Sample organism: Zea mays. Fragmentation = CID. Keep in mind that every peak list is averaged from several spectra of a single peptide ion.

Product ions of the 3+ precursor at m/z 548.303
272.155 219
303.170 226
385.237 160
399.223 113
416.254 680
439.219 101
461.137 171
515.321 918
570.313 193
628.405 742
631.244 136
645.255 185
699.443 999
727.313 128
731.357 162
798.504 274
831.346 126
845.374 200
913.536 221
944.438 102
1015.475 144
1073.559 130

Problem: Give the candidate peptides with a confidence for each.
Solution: SLAIGQC(+57.02)DVALVIGAR, 99%

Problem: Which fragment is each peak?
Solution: 303.170 is y3, 416.254 is y4, 515.321 is y5, 628.405 is y6, 699.443 is y7, 798.504 is y8, 913.536 is y9, 1073.559 is y10, 272.155 is b3, 385.237 is b4, 570.313 is b6, 845.374 is b8, 944.438 is b9, 1015.475 is b10, 399.223 is y4-NH3, 461.137 is internal GQC(+57.02)D

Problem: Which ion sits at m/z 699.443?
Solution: m/z 699.443 is labelled y7, which refers to the last 7 residues (ALVIGAR), charge 1+.

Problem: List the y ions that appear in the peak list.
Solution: y3, y4, y5, y6, y7, y8, y9 and y10.

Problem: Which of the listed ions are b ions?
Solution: b3, b4, b6, b8, b9 and b10.